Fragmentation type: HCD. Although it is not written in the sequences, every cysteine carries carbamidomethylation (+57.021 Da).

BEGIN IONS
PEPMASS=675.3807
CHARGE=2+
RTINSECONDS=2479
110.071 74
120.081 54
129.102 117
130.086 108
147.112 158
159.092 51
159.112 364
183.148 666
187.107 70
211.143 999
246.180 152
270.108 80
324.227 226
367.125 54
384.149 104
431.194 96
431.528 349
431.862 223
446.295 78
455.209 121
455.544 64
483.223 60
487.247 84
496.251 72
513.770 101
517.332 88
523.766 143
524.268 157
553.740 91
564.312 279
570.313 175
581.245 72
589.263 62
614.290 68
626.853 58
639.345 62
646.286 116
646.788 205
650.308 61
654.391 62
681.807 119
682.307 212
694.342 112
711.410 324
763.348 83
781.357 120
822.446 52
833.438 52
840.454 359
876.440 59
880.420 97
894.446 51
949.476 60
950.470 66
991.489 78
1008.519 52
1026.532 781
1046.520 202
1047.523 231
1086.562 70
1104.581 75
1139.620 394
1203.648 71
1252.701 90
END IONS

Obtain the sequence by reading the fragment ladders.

The precursor appears at m/z 675.3807 with charge 2+; its neutral mass is 1348.747 Da.

In the y series, reading runs from the C-terminus and begins at water plus a proton (19.018):
y1 147.112: +128.094 = K
y2 246.180: +99.068 = V
y4 446.295: +200.115 = maybe L/I + S, or T + V; order not shown
y5 517.332: +71.037 = A
y6 654.391: +137.059 = H
y7 711.410: +57.019 = G
y8 840.454: +129.044 = E
y9 1026.532: +186.078 = W
y10 1139.620: +113.088 = L/I
y11 1252.701: +113.081 = L/I
Spacing between the final y ion and MH+: 97.05 = P

b series | from N-terminus | start H+ (1.007):
b2 211.143: +210.136 = maybe L/I + P; order not shown
b3 324.227: +113.084 = L/I
b5 639.345: +315.118 = maybe E + W; order not shown
b? 991.489: +352.144 = unidentified residues
b? 1104.581: +113.092 = L/I
b? 1203.648: +99.067 = V
Delta (MH+ - H2O - last b): 128.10 = K

The complement of y 446.295 lies 87.02 from b 991.489: S

The matched peptide reads PLIWEGHASIVK and has a calculated mass of 1348.750 Da. The steps do not tell L from I, so the letters chosen there are not shown by the ladders.

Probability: 0.99
Matched peaks: 147.11 [y1], 246.18 [y2], 446.30 [y4], 517.33 [y5], 654.39 [y6], 711.41 [y7], 840.45 [y8], 1026.53 [y9], 513.77 [y9(2+)], 1139.62 [y10], 570.31 [y10(2+)], 1252.70 [y11], 626.85 [y11(2+)], 211.14 [b2], 324.23 [b3], 639.35 [b5], 991.49 [b9], 496.25 [b9(2+)], 1104.58 [b10], 1203.65 [b11], 129.10 [y1-18], 130.09 [y1-17], 822.45 [y8-18], 1008.52 [y9-18], 487.25 [b9-18(2+)], 1086.56 [b10-18], 183.15 [a2], 110.07 [H immonium], 159.09 [W immonium]